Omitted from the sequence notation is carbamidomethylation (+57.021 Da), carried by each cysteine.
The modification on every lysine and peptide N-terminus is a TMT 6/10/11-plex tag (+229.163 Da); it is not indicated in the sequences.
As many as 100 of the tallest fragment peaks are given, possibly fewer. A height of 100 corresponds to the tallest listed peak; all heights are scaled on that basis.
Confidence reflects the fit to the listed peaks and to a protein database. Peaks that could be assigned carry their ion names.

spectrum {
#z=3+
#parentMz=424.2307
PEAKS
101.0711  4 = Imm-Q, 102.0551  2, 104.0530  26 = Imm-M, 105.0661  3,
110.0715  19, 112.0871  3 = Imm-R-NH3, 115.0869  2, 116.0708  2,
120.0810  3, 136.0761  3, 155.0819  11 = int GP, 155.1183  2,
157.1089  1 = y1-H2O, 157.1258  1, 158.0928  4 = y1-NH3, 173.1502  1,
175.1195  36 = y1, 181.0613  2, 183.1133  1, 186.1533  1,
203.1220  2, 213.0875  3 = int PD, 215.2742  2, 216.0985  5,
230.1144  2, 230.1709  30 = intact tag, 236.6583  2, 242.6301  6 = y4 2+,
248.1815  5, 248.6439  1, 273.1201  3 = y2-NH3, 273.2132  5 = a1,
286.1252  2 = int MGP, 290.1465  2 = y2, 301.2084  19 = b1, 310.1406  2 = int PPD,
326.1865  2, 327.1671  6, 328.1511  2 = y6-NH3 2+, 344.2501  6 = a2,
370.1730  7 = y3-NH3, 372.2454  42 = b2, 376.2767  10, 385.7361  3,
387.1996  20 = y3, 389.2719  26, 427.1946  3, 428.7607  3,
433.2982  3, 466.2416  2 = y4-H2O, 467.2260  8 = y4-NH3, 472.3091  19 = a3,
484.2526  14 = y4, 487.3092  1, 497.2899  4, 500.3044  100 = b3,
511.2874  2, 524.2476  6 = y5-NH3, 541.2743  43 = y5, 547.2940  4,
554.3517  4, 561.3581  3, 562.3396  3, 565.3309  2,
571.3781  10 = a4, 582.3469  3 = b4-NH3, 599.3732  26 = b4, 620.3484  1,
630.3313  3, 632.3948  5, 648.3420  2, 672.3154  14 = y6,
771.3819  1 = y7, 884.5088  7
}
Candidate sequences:
- AAQVMGPPDR (99%)
Formula: C51[13C]4H92N15[15N]O16S; Calculated monoisotopic mass: 1269.6702 Da; Error: +0.0 ppm; From protein: Far upstream element-binding protein 3 (FUBP3, Q96I24); Protein positions: 300-309; Organism: Homo sapiens; Precursor neutral mass: 1269.670 Da; Order not shown by the fragments: none

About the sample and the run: This sample is of Homo sapiens origin. The sample: strain: iPSC line with NKX2-1 GFP and SFTPC tdTomato reporters; material: iPSC-derived alveolar epithelial type 2 cells; genotype: doxycycline-inducible KRAS G12D in AAVS1; extract: whole proteome; tmt mix: doxycycline vs vehicle. Proteolysis was carried out with trypsin. MS used: Q Exactive HF-X. Processing: isotope clusters collapsed and converted to charge 1; other peaks left as measured.